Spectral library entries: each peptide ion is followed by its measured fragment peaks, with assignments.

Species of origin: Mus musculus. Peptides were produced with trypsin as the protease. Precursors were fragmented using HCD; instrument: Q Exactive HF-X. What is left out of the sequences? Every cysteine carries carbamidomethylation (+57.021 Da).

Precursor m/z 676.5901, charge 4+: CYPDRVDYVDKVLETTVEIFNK
1) 102.055   54 = imm. E
2) 120.081   211 = imm. F
3) 129.102   278 = y1-H2O
4) 133.043   100 = a1
5) 136.076   271 = imm. Y
6) 147.113   91 = y1
7) 201.123   71 = internal-TV
8) 205.097   120
9) 226.118   79
10) 233.091   75
11) 244.129   75 = y2-NH3
12) 261.156   133 = y2
13) 279.080   159
14) 296.107   999 = a2
15) 303.939   241
16) 324.101   142 = b2
17) 408.225   105 = y3
18) 521.307   121 = y4
19) 585.804   65
20) 594.311   163
21) 650.353   191 = y5
22) 650.845   88
23) 715.368   56
24) 749.417   108 = y6
25) 788.088   80
26) 788.742   86
27) 789.407   53
28) 794.085   391 = y20+++
29) 807.417   76
30) 845.414   69
31) 850.466   77 = y7
32) 857.513   53
33) 898.466   50
34) 930.470   51
35) 951.513   124 = y8
36) 960.429   178
37) 961.453   58
38) 1080.558   106 = y9
39) 1193.644   122 = y10
40) 1194.629   74
Match confidence: 99%